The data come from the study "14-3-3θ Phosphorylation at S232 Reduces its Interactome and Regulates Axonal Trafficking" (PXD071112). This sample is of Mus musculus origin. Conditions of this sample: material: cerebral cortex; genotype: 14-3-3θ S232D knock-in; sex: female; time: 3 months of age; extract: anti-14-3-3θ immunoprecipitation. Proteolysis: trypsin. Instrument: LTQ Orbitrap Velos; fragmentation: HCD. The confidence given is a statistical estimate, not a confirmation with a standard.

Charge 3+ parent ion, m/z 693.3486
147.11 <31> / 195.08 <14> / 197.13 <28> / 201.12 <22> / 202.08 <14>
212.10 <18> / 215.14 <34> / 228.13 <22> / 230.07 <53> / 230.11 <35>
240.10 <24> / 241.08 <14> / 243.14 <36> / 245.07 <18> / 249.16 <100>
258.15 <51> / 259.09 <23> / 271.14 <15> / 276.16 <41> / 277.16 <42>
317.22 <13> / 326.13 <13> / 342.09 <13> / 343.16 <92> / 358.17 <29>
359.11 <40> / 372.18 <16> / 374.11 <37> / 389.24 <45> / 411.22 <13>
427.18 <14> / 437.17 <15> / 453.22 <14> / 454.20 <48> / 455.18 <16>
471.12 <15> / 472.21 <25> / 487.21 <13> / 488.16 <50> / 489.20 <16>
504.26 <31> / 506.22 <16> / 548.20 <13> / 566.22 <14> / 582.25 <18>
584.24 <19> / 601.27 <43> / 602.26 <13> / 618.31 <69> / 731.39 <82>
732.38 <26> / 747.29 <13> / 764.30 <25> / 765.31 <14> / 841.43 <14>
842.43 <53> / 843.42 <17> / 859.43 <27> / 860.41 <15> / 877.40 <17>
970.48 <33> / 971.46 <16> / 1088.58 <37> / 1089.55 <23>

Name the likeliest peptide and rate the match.
  YLNDEELITQQLNDLEK | firm, 99%

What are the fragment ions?
147.11 (y1), 249.16 (a2), 258.15 (y2-18), 276.16 (y2), 277.16 (b2), 343.16 (LND internal), 372.18 (EEL internal), 389.24 (y3), 488.16 (NDEE internal), 489.20 (b4-17), 504.26 (y4), 506.22 (b4), 618.31 (y5), 731.39 (y6), 747.29 (b6-17), 764.30 (b6), 841.43 (y7-18), 842.43 (y7-17), 877.40 (b7), 970.48 (y8-17), 1088.58 (y9)

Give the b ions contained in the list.
b2, b4, b6 and b7.

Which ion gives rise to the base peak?
That peak, m/z 249.16, is a2: the first 2 residues (YL), charge 1+, minus CO.